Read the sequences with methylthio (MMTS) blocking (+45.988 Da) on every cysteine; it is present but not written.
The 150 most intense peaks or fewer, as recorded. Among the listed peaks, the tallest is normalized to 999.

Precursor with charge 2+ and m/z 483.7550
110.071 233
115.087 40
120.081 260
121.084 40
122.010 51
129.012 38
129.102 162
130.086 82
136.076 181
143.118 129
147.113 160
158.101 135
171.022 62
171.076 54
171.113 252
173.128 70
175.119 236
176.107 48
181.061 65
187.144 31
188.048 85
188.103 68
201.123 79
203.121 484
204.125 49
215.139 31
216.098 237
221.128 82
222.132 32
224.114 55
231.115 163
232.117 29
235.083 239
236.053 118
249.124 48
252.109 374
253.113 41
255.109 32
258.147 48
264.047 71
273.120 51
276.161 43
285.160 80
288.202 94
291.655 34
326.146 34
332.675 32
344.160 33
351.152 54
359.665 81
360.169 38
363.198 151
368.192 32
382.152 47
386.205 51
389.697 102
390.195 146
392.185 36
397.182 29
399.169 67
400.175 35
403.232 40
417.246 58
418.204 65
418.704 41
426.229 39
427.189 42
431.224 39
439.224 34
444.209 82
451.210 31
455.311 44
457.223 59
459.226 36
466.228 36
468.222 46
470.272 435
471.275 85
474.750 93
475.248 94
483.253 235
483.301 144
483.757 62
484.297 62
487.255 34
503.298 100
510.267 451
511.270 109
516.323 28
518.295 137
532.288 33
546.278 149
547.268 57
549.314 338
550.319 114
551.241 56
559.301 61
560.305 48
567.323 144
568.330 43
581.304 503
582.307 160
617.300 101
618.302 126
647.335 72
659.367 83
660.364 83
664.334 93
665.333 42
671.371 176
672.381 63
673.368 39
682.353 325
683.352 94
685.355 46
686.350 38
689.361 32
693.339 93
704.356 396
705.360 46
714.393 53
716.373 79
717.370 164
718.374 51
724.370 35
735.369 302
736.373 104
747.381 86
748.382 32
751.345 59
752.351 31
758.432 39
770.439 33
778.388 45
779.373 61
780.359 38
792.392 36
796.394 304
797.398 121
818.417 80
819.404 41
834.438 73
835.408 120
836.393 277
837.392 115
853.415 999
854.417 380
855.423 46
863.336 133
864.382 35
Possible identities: {"IGNTAFSTR": "very high"}
Modifications: none; Explained intensity: 36%; Bond coverage: 7 of 8; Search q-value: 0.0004; Protein match: Peptide-N(4)-(N-acetyl-beta-glucosaminyl)asparagine amidase (Ngly1, Q5XI55); Protein positions: 56-64
Assignments:
853.415 y8+
581.304 y5+
510.267 y4+
854.417 y8+ isotope
682.353 y6+
796.394 y7+
836.393 y8-NH3+
120.081 immonium F
171.113 b2+
175.119 y1+
582.307 y5+ isotope
363.198 y3+
143.118 a2+
797.398 y7+ isotope
835.408 y8-H2O+
837.392 y8-NH3+ isotope
511.270 y4+ isotope
389.697 y7-H2O++
475.248 prec-H2O++ isotope
683.352 y6+ isotope
474.750 prec-H2O++
418.204 y8-H2O++
483.757 prec++
779.373 y7-NH3+
273.120 internal-GNT
386.205 b4+
855.423 y8+ 2nd isotope
778.388 y7-H2O+
418.704 y8-H2O++ isotope
121.084 immonium F isotope
792.392 b8+
332.675 y6-H2O++
255.109 internal-GNT-H2O
368.192 b4-H2O+
Probably mixed in: ASHTAPQVLFSHR (3+), giving b4+ 397.182, b5+ 468.222, y4+ 546.278, y5+ 659.367, y6+ 758.432

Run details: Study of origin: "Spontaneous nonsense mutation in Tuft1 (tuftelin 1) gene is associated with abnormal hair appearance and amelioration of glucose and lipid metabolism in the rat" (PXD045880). Material from Rattus norvegicus was analysed. Sample conditions: strain: BXH6 recombinant inbred; material: liver; genotype: Tuft1 nonsense mutant. Peptides were produced with trypsin as the protease. Tandem mass spectra were obtained on Orbitrap Exploris 480 by means of HCD fragmentation.